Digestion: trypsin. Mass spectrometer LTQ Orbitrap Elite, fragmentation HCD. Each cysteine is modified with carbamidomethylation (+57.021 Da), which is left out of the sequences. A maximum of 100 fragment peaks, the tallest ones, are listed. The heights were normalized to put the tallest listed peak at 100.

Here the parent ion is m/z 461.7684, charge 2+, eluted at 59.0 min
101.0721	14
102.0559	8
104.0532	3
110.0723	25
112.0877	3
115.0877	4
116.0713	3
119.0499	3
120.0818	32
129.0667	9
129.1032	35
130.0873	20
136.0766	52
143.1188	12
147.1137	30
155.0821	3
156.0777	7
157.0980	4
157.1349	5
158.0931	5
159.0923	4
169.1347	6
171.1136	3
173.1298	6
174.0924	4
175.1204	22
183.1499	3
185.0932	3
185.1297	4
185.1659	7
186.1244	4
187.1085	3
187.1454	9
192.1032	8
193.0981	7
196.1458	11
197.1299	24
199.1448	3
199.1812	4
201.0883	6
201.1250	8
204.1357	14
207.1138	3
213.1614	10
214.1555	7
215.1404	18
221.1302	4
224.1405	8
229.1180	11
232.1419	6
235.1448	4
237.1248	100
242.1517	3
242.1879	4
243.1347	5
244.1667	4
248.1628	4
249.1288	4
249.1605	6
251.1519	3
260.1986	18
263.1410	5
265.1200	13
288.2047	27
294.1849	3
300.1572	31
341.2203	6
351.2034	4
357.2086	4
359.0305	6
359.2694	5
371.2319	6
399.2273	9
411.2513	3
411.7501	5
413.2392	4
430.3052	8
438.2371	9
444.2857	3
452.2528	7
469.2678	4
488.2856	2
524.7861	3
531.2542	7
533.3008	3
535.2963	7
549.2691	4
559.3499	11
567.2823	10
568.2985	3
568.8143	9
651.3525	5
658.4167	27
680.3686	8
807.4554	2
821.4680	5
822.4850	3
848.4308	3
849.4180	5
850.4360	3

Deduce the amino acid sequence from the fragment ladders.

The precursor's neutral mass is 921.522 Da, given m/z 461.7684 and charge 2+.

y series | from C-terminus | start H2O + H+ (19.018):
y1 147.1137: +128.0959 = K
y2 260.1986: +113.0849 = L/I
y3 359.2694: +99.0708 = V
y4 430.3052: +71.0358 = A
y5 559.3499: +129.0447 = E
y6 658.4167: +99.0668 = V
Last y -> MH+ (whole peptide): 264.11 = a gap that may be T + Y (this step gives no order)

These singly charged ions give only part of the sequence: [264.11]VEAVLK. Any L could be I.

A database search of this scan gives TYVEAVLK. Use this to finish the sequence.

264.11 Da is TY, whose residues add up to 264.111.
Whole peptide: calculated 921.517 Da, measured 921.522.

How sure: 99%
Ion assignments:
- immonium E, 102.06
- y1-H2O, 129.10
- y1-NH3, 130.09
- immonium Y, 136.08
- y1, 147.11
- a2, 237.12
- y2-H2O, 242.19
- y2, 260.20
- b2, 265.12
- internal VEA, 300.16
- y3, 359.27
- internal VEAV, 399.23
- internal EAVL, 413.24
- y4, 430.31
- y5, 559.35
- y6, 658.42
Looks chimeric with: QLIESFGK (2+, m/z 461.26): y2 204.14, b2 242.15, y3 351.20, y4 438.24, y5 567.28, y6 680.37